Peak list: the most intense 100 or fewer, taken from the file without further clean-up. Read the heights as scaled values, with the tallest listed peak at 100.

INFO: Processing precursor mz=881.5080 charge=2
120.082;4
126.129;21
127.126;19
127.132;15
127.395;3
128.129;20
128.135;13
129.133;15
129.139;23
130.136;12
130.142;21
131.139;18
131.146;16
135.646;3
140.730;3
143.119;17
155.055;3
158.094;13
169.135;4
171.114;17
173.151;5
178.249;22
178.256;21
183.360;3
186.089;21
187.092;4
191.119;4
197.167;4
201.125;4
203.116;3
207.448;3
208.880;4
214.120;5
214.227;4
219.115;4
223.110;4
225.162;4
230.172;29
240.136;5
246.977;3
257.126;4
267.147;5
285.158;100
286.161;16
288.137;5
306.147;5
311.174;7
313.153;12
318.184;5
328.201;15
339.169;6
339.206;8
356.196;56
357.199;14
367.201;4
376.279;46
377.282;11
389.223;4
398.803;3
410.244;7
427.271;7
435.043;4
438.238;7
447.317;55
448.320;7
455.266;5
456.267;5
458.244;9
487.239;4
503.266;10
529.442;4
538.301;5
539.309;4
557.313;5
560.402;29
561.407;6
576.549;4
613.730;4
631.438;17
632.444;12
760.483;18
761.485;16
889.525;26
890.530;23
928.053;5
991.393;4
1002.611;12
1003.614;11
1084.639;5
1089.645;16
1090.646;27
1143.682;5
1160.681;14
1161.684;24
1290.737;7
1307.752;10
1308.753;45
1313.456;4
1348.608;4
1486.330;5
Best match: AVNAVFASIEEALAK[+229.1629]
ID confidence: secure, 99%
Runners-up: nothing close
PTMs: a TMT 6/10/11-plex tag on K15
Elemental formula: C77[13C]4H133N18[15N]O24
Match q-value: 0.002
Source protein: Histone family protein DNA-binding protein (Dhaf_0135, B8FZC1)
Organism: Desulfitobacterium hafniense
Peaks accounted for: Imm-F at 120.082, reporter at 126.129, reporter at 127.126, reporter at 127.132, reporter at 128.129, reporter at 128.135, reporter at 129.133, reporter at 129.139, reporter at 130.136, reporter at 130.142, reporter at 131.139, reporter at 131.146, a2 at 143.119, internal-NA-CO at 158.094, b2 at 171.114, internal-NA at 186.089, internal-NA M+1 at 187.092, internal-FA-CO at 191.119, internal-SI at 201.125, internal-VN at 214.120, internal-FA at 219.115, intact tag at 230.172, b3-H2O at 267.147, b3 at 285.158, b3 M+1 at 286.161, internal-FAS-H2O at 288.137, internal-FAS at 306.147, internal-AVF at 318.184, a4 at 328.201, b4-NH3 at 339.169, b4 at 356.196, b4 M+1 at 357.199, y1 at 376.279, y1 M+1 at 377.282, internal-AVFA at 389.223, a5 at 427.271, b5-NH3 at 438.238, y2 at 447.317, y2 M+1 at 448.320, b5 at 455.266, y3 at 560.402, y3 M+1 at 561.407, y4 at 631.438, y4 M+1 at 632.444, y5 at 760.483, y5 M+1 at 761.485, y6 at 889.525, y6 M+1 at 890.530, y7 at 1002.611, y7 M+1 at 1003.614, y8 at 1089.645, y9 at 1160.681, y10 at 1307.752

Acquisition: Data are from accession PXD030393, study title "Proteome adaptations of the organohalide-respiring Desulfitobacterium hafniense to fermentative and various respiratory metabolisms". Material from Desulfitobacterium hafniense DCB-2 was analysed. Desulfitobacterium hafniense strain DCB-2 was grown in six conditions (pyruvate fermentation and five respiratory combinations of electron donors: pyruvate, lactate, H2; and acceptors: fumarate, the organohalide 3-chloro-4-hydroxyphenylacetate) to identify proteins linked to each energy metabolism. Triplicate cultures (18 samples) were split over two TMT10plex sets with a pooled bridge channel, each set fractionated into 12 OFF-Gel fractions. Recorded for this sample: strain: DCB-2; material: cells; extract: OFF-Gel peptide fraction; fraction: 02. Digest: trypsin. The mass spectrometer used was Orbitrap Fusion Lumos, with HCD as the fragmentation method.